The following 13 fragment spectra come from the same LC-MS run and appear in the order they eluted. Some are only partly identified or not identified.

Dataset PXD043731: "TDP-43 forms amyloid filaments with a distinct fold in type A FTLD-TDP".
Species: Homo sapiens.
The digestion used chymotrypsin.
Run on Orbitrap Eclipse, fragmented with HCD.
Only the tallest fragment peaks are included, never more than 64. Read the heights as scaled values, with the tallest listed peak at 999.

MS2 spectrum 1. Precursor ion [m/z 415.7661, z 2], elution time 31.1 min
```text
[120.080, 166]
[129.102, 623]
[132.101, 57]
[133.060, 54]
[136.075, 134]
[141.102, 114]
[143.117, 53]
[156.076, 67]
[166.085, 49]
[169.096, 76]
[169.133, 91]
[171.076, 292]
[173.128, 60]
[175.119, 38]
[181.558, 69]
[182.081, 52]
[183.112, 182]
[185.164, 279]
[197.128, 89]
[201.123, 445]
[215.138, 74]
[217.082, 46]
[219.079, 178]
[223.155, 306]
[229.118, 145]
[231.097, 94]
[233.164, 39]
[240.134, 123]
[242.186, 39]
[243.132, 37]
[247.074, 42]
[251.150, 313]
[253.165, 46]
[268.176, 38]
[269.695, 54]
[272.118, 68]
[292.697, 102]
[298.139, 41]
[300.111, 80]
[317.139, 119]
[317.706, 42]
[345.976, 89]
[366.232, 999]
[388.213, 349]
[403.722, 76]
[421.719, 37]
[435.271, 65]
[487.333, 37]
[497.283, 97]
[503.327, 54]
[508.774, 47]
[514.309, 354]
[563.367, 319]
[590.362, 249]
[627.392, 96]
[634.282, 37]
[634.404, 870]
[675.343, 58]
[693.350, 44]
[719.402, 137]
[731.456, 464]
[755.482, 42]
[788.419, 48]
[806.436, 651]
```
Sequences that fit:
* VPAKRLF | high
Modified residues: none | Calculated mass: 829.5174 Da | Bonds covered: 5 of 6 | Stretches of unproven order: R5-L6
Matched peaks:
120.080 → imm(F)
166.085 → y1
169.133 → a2
197.128 → b2
317.706 → y5++
366.232 → y6++
435.271 → y3
563.367 → y4
634.404 → y5
731.456 → y6

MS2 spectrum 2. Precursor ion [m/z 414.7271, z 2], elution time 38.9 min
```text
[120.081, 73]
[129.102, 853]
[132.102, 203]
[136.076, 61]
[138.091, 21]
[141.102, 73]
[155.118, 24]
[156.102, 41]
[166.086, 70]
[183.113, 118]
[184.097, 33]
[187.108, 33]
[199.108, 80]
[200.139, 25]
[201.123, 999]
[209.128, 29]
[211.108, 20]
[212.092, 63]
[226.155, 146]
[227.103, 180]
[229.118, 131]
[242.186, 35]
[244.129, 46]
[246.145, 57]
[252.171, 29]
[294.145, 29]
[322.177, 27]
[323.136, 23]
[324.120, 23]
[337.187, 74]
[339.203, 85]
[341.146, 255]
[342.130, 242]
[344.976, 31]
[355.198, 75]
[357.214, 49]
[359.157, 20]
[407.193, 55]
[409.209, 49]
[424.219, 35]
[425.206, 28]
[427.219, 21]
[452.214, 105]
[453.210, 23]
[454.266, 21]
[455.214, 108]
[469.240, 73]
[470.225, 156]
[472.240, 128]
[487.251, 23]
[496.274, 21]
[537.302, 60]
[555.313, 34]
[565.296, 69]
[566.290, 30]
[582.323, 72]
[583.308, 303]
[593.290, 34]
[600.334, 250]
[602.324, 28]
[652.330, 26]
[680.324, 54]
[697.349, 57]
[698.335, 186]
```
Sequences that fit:
* DIKPENL | very low
* DLKPENI | very low
* DLKPENL | very low
* DIKPENI | very low
Leucine and isoleucine cannot be told apart here.
Matched peaks, taking the likeliest candidate:
132.102 → y1
199.108 → PE-CO internal
201.123 → a2
211.108 → b2-H2O
226.155 → KP internal
227.103 → PE internal
229.118 → b2
242.186 → IK internal
246.145 → y2
323.136 → PEN-H2O internal
337.187 → KPE-H2O internal
339.203 → b3-H2O
341.146 → PEN internal
355.198 → KPE internal
357.214 → b3
454.266 → b4
455.214 → y4-NH3
469.240 → KPEN internal
472.240 → y4
555.313 → a5
565.296 → b5-H2O
582.323 → y5-H2O
583.308 → b5
600.334 → y5
680.324 → b6-NH3
697.349 → b6

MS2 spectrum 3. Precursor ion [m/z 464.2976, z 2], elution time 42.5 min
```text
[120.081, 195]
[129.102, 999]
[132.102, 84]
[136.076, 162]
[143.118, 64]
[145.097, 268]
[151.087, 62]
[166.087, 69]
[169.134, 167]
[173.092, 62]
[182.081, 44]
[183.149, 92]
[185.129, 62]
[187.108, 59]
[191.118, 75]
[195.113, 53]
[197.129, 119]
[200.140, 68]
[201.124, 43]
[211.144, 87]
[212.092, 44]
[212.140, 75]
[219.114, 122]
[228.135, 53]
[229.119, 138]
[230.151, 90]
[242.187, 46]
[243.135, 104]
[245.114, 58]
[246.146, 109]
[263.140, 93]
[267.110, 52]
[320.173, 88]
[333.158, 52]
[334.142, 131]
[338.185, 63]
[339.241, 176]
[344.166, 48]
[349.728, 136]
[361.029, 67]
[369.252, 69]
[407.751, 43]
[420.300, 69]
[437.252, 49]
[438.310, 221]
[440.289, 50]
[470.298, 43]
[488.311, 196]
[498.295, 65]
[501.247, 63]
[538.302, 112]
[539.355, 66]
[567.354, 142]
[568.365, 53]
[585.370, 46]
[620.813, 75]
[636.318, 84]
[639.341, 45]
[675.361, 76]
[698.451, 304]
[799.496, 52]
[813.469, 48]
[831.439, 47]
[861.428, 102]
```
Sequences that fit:
* KTPIKVEL | moderate
Matched peaks:
132.102 → y1
212.140 → b2-H2O
230.151 → b2
243.135 → y2-H2O
349.728 → y6++
440.289 → b4
470.298 → y4-H2O
488.311 → y4
698.451 → y6
799.496 → y7

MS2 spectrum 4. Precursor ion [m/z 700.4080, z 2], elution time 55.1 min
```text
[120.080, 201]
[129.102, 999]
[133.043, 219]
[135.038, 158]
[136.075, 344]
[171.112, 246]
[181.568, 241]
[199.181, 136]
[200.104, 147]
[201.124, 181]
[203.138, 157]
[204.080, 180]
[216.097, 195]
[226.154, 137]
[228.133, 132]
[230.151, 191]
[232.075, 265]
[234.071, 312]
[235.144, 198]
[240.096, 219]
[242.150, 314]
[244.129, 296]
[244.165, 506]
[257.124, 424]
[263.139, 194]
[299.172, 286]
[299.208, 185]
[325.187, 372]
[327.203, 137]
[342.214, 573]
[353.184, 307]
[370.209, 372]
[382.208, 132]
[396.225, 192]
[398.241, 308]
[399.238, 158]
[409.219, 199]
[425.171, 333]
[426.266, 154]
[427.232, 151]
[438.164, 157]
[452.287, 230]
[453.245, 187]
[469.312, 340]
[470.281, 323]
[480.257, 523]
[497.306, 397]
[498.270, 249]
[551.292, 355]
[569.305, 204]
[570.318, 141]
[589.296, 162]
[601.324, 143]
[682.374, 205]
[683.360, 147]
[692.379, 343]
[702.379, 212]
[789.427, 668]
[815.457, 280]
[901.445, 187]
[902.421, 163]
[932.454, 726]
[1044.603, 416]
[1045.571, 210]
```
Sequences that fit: unassigned

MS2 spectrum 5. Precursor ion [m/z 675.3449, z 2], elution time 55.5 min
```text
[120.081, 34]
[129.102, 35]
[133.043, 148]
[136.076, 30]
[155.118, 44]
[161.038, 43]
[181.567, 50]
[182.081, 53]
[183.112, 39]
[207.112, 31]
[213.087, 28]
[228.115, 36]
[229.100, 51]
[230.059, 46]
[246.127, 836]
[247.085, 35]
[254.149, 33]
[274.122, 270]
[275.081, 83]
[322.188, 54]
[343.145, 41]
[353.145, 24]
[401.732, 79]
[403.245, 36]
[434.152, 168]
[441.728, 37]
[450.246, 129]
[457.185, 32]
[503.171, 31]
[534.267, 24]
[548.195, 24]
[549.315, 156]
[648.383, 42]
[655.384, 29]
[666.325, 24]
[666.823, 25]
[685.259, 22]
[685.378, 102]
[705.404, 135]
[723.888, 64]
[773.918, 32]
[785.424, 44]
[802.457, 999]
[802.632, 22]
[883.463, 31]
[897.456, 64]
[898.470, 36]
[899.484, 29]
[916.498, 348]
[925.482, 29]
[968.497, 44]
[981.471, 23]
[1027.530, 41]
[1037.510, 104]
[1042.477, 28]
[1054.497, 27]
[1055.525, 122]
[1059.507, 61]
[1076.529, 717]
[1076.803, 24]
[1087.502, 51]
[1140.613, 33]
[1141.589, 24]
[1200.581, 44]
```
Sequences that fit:
* VFRPGQPDASIY | high
Modified residues: none | Calculated mass: 1348.6776 Da | Bonds covered: 6 of 11 | Stretches of unproven order: V1-R3, P4-Q6, P7-D8
Matched peaks:
120.081 → imm(F)
136.076 → imm(Y)
182.081 → y1
403.245 → b3
685.378 → b6
897.456 → b8
968.497 → b9
1027.530 → a10
1037.510 → b10-H2O
1055.525 → b10
Further peaks fit a co-eluting peptide: C[Carbamidomethyl]IC[Carbamidomethyl]NPGVVRQF, charge 2, m/z 675.33; its peaks: b2 274.122, b3 434.152, y3 450.246, b4 548.195, y4 549.315, y5 648.383, y6 705.404, y7 802.457, y8 916.498, y9 1076.529

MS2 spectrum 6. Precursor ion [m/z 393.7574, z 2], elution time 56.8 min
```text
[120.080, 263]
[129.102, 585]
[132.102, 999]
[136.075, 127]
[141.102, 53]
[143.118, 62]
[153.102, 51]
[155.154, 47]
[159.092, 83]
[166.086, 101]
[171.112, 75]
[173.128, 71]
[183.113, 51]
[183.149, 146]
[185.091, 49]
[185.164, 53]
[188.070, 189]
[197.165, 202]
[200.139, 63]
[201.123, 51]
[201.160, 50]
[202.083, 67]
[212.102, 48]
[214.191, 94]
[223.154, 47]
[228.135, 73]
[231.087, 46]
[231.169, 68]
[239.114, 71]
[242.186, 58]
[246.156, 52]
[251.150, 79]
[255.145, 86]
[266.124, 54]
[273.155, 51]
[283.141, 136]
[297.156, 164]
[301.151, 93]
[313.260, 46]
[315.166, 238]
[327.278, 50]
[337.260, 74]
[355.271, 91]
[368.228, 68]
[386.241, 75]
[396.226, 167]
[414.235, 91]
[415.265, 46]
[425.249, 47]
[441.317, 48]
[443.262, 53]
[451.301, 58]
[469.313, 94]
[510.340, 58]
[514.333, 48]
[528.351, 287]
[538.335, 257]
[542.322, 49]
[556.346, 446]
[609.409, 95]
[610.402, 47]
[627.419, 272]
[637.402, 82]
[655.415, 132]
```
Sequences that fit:
* KLLNSVL | low
* KILGGSVL | low
Another sequence also explains some of the peaks.
Matched peaks, taking the likeliest candidate:
132.102 → y1
214.191 → a2
231.169 → y2
242.186 → b2
283.141 → NSV-H2O internal
297.156 → LNS-H2O internal
301.151 → NSV internal
315.166 → LNS internal
327.278 → a3
337.260 → b3-H2O
355.271 → b3
414.235 → y4-H2O
441.317 → a4
451.301 → b4-H2O
469.313 → b4
528.351 → a5
538.335 → b5-H2O
556.346 → b5
627.419 → a6
637.402 → b6-H2O
655.415 → b6

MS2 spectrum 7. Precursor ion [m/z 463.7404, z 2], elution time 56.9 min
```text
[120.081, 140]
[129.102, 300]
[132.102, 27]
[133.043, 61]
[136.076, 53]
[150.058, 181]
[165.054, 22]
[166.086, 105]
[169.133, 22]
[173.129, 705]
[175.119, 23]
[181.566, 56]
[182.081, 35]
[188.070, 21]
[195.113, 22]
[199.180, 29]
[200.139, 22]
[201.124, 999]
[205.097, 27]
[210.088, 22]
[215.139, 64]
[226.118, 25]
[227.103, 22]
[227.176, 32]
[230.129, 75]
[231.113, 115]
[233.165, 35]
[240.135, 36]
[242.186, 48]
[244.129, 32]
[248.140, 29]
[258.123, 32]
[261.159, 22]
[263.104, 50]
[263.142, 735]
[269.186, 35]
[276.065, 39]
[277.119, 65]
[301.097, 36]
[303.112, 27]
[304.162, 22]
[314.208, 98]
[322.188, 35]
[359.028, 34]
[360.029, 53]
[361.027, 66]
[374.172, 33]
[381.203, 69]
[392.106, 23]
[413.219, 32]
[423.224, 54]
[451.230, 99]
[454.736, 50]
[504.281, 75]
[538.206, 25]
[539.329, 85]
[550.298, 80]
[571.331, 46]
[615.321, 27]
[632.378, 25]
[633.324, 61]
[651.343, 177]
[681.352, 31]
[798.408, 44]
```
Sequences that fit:
* QFTVERF | very high
Modified residues: none | Calculated mass: 925.4658 Da | Bonds covered: 6 of 6 | Stretches of unproven order: none
Matched peaks:
120.081 → imm(F)
166.086 → y1
248.140 → a2
258.123 → b2-H2O
322.188 → y2
381.203 → b6++
451.230 → y3
454.736 → prec-H2O++
550.298 → y4
651.343 → y5
798.408 → y6

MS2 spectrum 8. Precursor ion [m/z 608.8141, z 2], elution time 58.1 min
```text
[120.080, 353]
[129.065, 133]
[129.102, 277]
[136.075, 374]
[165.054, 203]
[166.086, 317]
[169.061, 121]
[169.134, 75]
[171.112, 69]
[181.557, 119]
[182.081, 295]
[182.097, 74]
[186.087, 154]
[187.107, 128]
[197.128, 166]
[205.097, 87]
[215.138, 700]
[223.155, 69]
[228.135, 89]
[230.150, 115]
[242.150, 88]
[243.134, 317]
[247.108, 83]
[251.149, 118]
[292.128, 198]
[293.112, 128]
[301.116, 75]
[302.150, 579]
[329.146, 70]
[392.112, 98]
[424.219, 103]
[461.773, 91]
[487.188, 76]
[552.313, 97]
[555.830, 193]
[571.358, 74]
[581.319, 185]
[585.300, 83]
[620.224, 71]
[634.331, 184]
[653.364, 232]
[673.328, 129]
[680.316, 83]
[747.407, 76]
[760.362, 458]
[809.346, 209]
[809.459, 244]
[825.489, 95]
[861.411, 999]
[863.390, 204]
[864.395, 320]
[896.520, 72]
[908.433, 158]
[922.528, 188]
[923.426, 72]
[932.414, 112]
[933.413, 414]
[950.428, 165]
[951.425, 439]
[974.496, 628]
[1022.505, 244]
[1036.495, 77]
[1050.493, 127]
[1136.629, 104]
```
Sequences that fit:
* EIITSSRTFY | very high
Modified residues: none | Calculated mass: 1215.6136 Da | Bonds covered: 6 of 9 | Stretches of unproven order: E1-I2, S6-T8
Matched peaks:
120.080 → imm(F)
136.075 → imm(Y)
182.081 → y1
215.138 → a2
243.134 → b2
329.146 → y2
673.328 → y5
760.362 → y6
861.411 → y7
974.496 → y8

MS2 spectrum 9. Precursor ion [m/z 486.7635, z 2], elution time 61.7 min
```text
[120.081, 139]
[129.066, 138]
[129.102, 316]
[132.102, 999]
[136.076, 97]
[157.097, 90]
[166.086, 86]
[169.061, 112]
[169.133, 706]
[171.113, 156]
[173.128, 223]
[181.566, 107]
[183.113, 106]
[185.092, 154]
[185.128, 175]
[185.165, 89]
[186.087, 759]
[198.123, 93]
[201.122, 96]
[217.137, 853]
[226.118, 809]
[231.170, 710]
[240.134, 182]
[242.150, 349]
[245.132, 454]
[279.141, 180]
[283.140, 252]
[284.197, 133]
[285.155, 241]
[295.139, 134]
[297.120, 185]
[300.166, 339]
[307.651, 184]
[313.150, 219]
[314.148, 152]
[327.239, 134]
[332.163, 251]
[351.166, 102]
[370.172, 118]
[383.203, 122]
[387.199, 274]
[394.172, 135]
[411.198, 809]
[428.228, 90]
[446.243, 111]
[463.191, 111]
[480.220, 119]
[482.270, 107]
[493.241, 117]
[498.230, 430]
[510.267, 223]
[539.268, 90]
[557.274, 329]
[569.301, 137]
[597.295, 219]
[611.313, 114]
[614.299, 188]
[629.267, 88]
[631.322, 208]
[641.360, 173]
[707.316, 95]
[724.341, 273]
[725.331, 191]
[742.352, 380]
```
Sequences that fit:
* LMSPQGQVL | high
Modified residues: none | Calculated mass: 971.5110 Da | Bonds covered: 6 of 8 | Stretches of unproven order: L1-M2, P4-Q5
Matched peaks:
132.102 → y1
217.137 → a2
231.170 → y2
245.132 → b2
283.140 → PQG internal
285.155 → GQV internal
295.139 → SPQ-H2O internal
313.150 → SPQ internal
314.148 → QGQ internal
332.163 → b3
370.172 → SPQG internal
411.198 → PQGQ internal
510.267 → PQGQV internal
539.268 → b5-H2O
557.274 → b5
614.299 → b6
641.360 → y6
724.341 → b7-H2O
725.331 → b7-NH3
742.352 → b7

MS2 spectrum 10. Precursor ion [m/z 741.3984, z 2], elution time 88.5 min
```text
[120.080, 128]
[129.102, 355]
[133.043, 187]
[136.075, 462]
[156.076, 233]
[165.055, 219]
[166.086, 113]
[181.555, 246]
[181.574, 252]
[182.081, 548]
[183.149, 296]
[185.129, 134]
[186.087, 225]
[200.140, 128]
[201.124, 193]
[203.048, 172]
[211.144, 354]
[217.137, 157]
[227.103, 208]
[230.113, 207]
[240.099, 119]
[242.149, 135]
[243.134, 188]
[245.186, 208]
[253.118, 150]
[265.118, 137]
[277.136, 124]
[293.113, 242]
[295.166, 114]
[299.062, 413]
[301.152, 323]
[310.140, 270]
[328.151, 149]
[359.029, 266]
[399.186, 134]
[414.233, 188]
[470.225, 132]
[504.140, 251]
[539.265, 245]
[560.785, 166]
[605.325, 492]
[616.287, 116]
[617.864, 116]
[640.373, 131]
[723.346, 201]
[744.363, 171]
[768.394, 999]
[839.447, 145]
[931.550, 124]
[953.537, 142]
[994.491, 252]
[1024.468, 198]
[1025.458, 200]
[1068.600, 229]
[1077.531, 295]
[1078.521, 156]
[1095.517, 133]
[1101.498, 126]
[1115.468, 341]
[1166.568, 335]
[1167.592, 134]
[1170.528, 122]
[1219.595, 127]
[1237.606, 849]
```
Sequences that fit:
* KYEAIYPETAAIL | high
Modified residues: none | Calculated mass: 1480.7813 Da | Bonds covered: 6 of 12 | Stretches of unproven order: K1-I5, P7-E8
Matched peaks:
136.075 → imm(Y)
245.186 → y2
310.140 → PET-H2O internal
328.151 → PET internal
399.186 → PETA internal
470.225 → PETAA internal
539.265 → b9-H2O++
605.325 → b5
768.394 → b6
994.491 → b8
1077.531 → b9-H2O
1078.521 → b9-NH3
1095.517 → b9
1166.568 → b10
1219.595 → b11-H2O
1237.606 → b11

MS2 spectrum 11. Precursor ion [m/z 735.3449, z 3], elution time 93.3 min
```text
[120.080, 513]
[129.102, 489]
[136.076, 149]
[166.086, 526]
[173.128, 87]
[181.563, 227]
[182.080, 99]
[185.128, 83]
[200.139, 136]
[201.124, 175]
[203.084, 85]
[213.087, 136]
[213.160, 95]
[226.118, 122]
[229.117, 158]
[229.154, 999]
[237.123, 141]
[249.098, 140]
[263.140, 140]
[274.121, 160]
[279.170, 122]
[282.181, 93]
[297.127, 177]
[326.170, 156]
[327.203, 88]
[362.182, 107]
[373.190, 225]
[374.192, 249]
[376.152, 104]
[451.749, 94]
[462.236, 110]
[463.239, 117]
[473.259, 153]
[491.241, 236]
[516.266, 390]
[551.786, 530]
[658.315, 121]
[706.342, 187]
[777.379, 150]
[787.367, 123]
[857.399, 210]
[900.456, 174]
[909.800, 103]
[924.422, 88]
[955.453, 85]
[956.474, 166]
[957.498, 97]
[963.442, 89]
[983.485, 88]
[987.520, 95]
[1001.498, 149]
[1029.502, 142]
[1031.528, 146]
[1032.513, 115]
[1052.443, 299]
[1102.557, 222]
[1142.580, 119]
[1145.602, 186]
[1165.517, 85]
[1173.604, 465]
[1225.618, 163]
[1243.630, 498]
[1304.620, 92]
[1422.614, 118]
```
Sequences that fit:
* AKYDLDAC[Carbamidomethyl]DIQEKYPDLF | very high
Modified residues: carbamidomethylation on C8 | Calculated mass: 2203.0143 Da | Bonds covered: 9 of 17 | Stretches of unproven order: A1-K2, Y3-D6, C8-D9, Q11-E12, K13-Y14, P15-D16
Matched peaks:
120.080 → imm(F)
136.076 → imm(Y)
166.086 → y1
200.139 → b2
279.170 → y2
326.170 → PDL internal
376.152 → YPD internal
491.241 → y4
706.342 → b6
777.379 → b7
857.399 → b14++
963.442 → b16++
1052.443 → b9
1165.517 → b10
1422.614 → b12

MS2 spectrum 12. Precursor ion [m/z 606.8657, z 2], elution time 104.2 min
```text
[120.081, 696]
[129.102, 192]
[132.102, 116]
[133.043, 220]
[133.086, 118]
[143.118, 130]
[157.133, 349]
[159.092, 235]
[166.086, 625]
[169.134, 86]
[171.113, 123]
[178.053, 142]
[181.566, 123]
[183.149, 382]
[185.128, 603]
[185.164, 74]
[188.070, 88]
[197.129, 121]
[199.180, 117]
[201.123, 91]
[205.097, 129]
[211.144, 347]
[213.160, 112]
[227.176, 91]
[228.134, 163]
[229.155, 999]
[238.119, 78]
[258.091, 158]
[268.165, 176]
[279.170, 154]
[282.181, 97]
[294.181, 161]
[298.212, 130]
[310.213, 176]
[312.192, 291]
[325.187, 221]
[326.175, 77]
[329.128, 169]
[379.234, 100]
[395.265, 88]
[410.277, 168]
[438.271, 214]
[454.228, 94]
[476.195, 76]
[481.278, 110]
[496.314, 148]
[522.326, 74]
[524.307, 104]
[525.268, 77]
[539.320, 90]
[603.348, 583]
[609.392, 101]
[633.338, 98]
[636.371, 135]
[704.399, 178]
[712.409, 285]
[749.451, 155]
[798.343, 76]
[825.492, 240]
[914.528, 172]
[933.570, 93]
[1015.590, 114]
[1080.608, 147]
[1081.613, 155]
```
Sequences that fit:
* IPVLVDSFLPL | very low
Matched peaks:
120.081 → imm(F)
132.102 → y1
183.149 → a2
211.144 → b2
229.155 → y2
310.213 → b3
524.307 → PVLVD internal

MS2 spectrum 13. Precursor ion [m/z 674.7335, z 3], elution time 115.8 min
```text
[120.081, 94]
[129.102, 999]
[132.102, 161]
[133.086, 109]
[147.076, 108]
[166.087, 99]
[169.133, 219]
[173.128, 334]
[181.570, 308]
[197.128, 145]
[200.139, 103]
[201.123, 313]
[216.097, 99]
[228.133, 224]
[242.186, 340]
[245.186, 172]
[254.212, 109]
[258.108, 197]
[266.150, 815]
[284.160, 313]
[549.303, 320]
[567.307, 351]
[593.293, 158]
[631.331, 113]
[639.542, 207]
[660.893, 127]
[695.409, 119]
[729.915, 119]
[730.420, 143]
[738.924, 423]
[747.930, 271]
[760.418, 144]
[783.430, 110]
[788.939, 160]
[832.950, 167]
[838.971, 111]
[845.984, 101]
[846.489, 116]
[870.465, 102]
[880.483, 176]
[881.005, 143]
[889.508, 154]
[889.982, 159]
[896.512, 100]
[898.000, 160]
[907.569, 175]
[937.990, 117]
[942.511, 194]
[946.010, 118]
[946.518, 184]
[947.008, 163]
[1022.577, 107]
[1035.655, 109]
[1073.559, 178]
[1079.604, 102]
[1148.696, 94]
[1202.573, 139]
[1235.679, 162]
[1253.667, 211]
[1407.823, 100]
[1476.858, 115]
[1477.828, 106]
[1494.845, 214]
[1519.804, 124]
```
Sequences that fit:
* LKPSPKLASLIDGSSPVSIL | high
Modified residues: none | Calculated mass: 2021.1772 Da | Bonds covered: 8 of 19 | Stretches of unproven order: L1-K2, P3-L10, I11-G13, P16-V17
Matched peaks:
132.102 → y1
242.186 → b2
245.186 → y2
266.150 → SPV-H2O internal
284.160 → SPV internal
660.893 → b13++
695.409 → b14-H2O++
738.924 → b15-H2O++
747.930 → b15++
845.984 → b17++
846.489 → b17++ iso1
889.508 → b18++
1035.655 → b10
1407.823 → b14
1477.828 → b15-NH3
1494.845 → b15